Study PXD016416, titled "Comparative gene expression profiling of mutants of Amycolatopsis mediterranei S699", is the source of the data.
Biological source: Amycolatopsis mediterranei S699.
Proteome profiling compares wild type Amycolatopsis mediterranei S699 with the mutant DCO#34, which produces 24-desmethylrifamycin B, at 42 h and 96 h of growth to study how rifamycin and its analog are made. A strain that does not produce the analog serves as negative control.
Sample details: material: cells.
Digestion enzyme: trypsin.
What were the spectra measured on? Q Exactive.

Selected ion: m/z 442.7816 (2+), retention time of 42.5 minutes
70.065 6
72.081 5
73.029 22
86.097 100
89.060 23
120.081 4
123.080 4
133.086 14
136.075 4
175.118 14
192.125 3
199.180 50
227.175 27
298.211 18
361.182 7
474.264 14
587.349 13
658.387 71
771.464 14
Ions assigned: 175.118 is y1 +R | 361.182 is y3 +GE | 474.264 is y4 +L | 587.349 is y5 +L | 658.387 is y6 +A | 771.464 is y7 +L | 227.175 is b2 +IL | 298.211 is b3 +A | 199.180 is a2 | 86.097 is L/I immonium
Peptide: ILALLGER, 99%
PTMs: none
Molecular formula: C40H73N11O11
Monoisotopic mass: 883.5491 Da
Error: -0.5 ppm
Intensity explained: 79%
Backbone bonds with an ion: 6 of 7
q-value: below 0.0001
Taxon: Amycolatopsis mediterranei
Observed mass: 883.549 Da
Residues the ladder does not order: G6-E7